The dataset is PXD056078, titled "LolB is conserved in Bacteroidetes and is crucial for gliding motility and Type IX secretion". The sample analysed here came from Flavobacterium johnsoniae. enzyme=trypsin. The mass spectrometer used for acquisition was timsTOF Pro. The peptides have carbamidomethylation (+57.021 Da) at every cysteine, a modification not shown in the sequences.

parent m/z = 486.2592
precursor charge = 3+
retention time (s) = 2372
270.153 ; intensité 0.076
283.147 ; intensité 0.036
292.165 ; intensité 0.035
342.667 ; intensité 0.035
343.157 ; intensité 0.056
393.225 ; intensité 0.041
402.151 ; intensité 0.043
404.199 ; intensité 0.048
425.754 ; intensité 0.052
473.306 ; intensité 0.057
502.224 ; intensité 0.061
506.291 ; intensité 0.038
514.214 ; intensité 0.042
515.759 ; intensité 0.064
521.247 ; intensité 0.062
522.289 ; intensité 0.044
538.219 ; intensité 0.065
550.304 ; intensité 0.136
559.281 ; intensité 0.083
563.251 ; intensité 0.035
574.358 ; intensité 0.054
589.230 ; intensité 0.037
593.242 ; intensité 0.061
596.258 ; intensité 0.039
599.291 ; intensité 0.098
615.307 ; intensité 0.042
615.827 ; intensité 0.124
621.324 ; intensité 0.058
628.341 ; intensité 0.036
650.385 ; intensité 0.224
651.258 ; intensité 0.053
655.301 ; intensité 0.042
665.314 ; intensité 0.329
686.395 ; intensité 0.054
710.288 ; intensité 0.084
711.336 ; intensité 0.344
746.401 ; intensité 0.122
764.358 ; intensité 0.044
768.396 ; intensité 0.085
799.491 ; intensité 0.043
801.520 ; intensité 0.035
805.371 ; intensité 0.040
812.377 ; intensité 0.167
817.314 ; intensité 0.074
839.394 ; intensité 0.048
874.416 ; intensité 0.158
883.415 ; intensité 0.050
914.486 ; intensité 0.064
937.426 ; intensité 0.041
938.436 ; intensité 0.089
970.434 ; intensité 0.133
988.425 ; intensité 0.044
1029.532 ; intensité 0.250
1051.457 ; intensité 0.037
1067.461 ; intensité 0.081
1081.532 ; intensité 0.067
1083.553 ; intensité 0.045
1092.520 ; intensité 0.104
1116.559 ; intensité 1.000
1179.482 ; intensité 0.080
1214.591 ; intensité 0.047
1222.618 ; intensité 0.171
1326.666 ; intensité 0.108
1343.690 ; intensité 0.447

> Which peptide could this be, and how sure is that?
{"INLSDTYKDFIK": "99%"}

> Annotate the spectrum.
y4 at 522.29, b10 2+ at 599.29, y5 at 650.39, y7 at 914.49, y8 at 1029.53, y9 at 1116.56, y11-NH3 at 1326.67, y11 at 1343.69

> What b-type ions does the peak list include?
b10.

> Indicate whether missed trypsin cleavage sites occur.
Cleavage did not occur after K8; the total is 1.

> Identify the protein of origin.
Two component transcriptional regulator, LytTR family (SAMN05444388_101501, A0A1M5GP47), residues 231 to 242 (shared; other genes: 1).

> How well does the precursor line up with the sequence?
The calculated m/z comes out at 486.2609, for an error of -3.5 ppm.